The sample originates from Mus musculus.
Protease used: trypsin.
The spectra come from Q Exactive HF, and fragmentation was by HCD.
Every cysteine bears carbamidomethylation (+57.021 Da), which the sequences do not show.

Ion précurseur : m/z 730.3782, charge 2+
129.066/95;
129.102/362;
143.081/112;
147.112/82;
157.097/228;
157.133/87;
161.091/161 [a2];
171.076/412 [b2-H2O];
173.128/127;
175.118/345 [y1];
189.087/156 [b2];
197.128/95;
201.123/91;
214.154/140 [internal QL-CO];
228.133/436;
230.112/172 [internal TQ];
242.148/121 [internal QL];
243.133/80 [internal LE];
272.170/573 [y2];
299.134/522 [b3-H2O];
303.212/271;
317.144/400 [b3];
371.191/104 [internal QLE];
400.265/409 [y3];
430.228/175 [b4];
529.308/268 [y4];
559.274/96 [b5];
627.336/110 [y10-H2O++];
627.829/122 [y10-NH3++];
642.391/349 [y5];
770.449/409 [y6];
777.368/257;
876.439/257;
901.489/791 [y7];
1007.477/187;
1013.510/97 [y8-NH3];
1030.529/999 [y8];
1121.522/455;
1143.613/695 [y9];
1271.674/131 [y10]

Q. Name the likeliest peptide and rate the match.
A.
1) STQLEMQLEKPR [0.99]
Further peaks fit a co-eluting peptide: GVAINMVTEEDKR (2+, m/z 731.37): b2 157.10, b3 228.13, y2 303.21, y6 777.37, y7 876.44, y8 1007.48, y9 1121.52